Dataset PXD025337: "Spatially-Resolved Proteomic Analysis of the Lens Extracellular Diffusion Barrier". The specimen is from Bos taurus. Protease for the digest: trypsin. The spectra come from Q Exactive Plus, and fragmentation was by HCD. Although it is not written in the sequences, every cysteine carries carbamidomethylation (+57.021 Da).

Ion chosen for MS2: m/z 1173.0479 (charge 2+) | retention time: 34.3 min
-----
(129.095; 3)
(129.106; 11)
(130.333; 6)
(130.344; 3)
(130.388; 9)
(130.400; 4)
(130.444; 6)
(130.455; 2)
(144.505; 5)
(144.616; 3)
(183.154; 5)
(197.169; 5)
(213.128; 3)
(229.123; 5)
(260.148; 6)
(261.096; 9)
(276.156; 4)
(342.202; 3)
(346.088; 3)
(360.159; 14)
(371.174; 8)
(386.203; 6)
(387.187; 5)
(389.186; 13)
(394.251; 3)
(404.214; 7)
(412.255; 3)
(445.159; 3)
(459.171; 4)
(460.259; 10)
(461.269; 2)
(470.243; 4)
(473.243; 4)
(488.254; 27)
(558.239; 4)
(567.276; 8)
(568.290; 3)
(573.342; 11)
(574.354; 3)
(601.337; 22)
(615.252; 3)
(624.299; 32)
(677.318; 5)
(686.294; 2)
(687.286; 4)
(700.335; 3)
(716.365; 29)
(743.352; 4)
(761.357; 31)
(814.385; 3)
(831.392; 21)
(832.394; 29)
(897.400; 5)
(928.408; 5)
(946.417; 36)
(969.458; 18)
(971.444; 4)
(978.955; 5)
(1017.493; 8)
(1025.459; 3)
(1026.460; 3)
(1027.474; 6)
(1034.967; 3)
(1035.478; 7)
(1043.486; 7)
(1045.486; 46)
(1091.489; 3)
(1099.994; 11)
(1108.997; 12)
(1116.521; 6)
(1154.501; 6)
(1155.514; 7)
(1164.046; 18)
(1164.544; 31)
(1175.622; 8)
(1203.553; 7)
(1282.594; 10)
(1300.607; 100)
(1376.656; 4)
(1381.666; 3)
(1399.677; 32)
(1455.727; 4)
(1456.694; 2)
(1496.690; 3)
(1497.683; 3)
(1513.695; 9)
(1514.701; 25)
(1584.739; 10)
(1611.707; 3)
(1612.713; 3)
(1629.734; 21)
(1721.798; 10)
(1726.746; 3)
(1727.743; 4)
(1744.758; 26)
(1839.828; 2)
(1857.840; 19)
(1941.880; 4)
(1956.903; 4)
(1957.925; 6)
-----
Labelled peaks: 276.16 y2 +EK; 404.21 y3 +Q; 567.28 y4 +Y; 624.30 y5 +G; 761.36 y6 +H; 832.39 y7 +A; 969.46 y8 +H; 1116.52 y9 +F; 1203.55 y10 +S; 1300.61 y11 +P; 1399.68 y12 +V; 700.34 y12²⁺; 1514.70 y13 +D; 1629.73 y14 +D; 1744.76 y15 +D; 1857.84 y16 +I; 1956.90 y17 +V; 978.96 y17²⁺; 1043.49 y18²⁺ +E; 1109.00 y19²⁺ +M; 389.19 b3 +KME; 488.25 b4 +V; 601.34 b5 +I; 716.37 b6 +D; 831.39 b7 +D; 946.42 b8 +D; 1045.49 b9 +V; 1513.70 b13; 1584.74 b14 +A; 1721.80 b15 +H; 1941.88 b17 +GY; 971.44 b17²⁺; 1035.48 b18²⁺ +Q; 1099.99 b19²⁺ +E; 386.20 y3-H2O; 387.19 y3-NH3; 743.35 y6-H2O; 814.39 y7-H2O; 1282.59 y11-H2O; 1381.67 y12-H2O; 1497.68 y13-NH3; 1611.71 y14-H2O; 1612.71 y14-NH3; 1726.75 y15-H2O; 1727.74 y15-NH3; 1839.83 y16-H2O; 1034.97 y18-NH3²⁺; 371.17 b3-H2O; 470.24 b4-H2O; 928.41 b8-H2O; 1027.47 b9-H2O; 1026.46 b18-H2O²⁺; 1091.49 b19-NH3²⁺; 460.26 a4; 573.34 a5; 1017.49 a9; 1164.05 prec-H2O²⁺; 1164.54 prec-NH3²⁺; 342.20 internal-EVI; 346.09 internal-DDD; 360.16 internal-MEV; 445.16 internal-DDDV; 459.17 internal-IDDD; 473.24 internal-MEVI; 677.32 internal-PSFHAH
Plausible peptides:
1. KMEVIDDDVPSFHAHGYQEK (confidence 0.99)
Organism: Bos taurus